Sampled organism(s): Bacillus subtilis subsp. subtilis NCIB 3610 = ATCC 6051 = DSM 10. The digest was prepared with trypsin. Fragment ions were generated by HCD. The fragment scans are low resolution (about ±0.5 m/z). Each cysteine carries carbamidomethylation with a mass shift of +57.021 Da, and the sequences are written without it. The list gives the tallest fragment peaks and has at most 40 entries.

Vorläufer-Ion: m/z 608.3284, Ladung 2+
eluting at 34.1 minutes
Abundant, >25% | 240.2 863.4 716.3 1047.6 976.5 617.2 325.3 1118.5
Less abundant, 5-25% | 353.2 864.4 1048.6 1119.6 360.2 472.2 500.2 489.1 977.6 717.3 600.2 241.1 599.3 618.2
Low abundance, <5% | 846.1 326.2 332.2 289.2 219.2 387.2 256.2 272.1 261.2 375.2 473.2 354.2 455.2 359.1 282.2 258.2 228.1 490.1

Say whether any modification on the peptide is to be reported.
Nope.

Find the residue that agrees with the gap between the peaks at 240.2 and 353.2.
Subtraction gives 113.0, which matches the residue mass of leucine or isoleucine (L/I) (113.1).

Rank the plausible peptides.
PAALFVQEANR
Conf.: very strong

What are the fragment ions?
* 240.2 = b_3
* 272.1 = y_2-NH3
* 289.2 = y_2
* 325.3 = a_4
* 353.2 = b_4
* 354.2 = b_4 M+1
* 360.2 = y_3
* 472.2 = y_4-NH3 or a_5
* 489.1 = y_4
* 490.1 = y_4 M+1
* 500.2 = b_5
* 617.2 = y_5
* 618.2 = y_5 M+1
* 716.3 = y_6
* 717.3 = y_6 M+1
* 863.4 = y_7
* 864.4 = y_7 M+1
* 976.5 = y_8
* 977.6 = y_8 M+1
* 1047.6 = y_9
* 1048.6 = y_9 M+1
* 1118.5 = y_10
* 1119.6 = y_10 M+1

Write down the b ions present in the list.
b3, b4 and b5.